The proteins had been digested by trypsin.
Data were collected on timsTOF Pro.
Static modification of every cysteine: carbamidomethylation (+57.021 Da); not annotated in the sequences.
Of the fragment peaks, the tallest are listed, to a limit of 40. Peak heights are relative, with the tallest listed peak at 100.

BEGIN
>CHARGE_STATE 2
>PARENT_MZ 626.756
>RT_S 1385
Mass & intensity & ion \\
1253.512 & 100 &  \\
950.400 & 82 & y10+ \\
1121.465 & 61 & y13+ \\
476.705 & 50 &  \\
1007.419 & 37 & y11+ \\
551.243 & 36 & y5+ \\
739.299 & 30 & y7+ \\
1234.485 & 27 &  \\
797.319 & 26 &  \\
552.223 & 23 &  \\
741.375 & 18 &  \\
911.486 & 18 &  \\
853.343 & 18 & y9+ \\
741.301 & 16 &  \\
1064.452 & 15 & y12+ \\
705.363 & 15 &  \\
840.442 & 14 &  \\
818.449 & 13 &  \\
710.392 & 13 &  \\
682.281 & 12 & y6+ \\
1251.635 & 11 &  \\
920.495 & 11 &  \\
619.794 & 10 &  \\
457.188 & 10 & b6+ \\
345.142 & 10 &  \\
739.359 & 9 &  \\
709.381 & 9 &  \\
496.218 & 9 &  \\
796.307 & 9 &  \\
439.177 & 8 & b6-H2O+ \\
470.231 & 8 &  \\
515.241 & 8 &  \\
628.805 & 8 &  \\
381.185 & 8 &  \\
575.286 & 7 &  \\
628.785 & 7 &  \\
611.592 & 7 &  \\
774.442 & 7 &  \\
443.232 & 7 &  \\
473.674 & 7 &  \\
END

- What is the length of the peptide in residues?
  Its length is 14 residues.

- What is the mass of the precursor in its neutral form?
  The neutral mass is 1251.497 Da, from (m/z − 1.00728) × 2.

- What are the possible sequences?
  * MGGGPGGGMGGMMR | 99%

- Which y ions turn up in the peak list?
  y5, y6, y7, y9, y10, y11, y12 and y13.

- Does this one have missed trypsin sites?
  No missed sites.